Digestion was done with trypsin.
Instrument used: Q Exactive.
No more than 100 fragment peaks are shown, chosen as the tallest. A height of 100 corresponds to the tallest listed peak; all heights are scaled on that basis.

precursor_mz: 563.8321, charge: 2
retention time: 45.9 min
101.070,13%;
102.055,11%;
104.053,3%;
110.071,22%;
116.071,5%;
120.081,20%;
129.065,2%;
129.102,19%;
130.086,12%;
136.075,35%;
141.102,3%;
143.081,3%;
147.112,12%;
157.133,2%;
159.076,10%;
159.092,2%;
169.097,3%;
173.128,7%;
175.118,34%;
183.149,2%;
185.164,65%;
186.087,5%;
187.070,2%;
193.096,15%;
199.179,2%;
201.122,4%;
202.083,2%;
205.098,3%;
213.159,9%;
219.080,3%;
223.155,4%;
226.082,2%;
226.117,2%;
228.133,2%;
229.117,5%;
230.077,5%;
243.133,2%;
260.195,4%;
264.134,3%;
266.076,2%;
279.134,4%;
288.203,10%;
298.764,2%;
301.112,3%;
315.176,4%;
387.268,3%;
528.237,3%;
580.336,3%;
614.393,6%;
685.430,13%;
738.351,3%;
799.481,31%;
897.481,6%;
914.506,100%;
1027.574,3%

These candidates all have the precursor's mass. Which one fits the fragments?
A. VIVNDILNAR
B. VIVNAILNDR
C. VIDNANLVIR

Answer C: VIDNANLVIR. The b and y ion matches total 4 for A, 4 for B and 9 for C.

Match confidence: confident
Fragment ions:
175.12  y1
185.16  a2
186.09  internal NA
201.12  internal ID-CO
202.08  internal DN-CO
213.16  b2
228.13  internal NL
229.12  internal ID
230.08  internal DN
288.20  y2
301.11  internal DNA
387.27  y3
614.39  y5
685.43  y6
799.48  y7
897.48  y8-NH3
914.51  y8
1027.57  y9